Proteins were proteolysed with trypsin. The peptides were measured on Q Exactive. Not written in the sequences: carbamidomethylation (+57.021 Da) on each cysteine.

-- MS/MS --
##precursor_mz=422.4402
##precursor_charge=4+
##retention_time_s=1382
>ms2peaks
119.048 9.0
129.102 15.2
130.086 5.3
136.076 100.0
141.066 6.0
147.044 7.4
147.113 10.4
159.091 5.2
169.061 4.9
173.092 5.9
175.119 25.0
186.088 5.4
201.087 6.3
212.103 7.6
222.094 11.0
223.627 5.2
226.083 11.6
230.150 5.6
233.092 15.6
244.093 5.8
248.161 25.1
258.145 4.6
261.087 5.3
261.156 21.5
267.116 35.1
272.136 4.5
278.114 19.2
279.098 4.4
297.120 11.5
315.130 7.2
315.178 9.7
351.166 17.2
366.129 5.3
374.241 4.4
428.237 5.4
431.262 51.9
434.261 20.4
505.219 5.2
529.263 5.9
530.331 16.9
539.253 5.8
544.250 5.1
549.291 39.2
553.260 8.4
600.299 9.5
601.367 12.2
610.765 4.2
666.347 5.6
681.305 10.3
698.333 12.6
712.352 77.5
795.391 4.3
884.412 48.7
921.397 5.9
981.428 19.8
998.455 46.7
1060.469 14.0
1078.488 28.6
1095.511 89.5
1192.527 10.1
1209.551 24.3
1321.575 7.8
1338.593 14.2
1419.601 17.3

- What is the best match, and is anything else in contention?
  YNAENPNWHDRDR, probability 0.99

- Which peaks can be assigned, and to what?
  136.08 -> imm(Y), 159.09 -> imm(W), 173.09 -> int AE-CO, 175.12 -> y1, 186.09 -> int NA, 201.09 -> int AE, 212.10 -> int NP, 223.63 -> y3++, 261.09 -> b2-NH3, 272.14 -> y2-H2O, 278.11 -> b2, 428.24 -> y3-H2O, 539.25 -> y8-H2O++, 544.25 -> y4-NH3, 681.31 -> y5-NH3, 698.33 -> y5, 884.41 -> y6, 981.43 -> y7-NH3, 998.46 -> y7, 1078.49 -> y8-NH3, 1095.51 -> y8, 1192.53 -> y9-NH3, 1209.55 -> y9, 1321.58 -> y10-NH3, 1338.59 -> y10
Likely interfering peptide: ENAVGIGGK (2+, m/z 422.73): 147.11 -> y1, 244.09 -> b2, 261.16 -> y3, 315.13 -> b3, 374.24 -> y4, 431.26 -> y5, 530.33 -> y6, 601.37 -> y7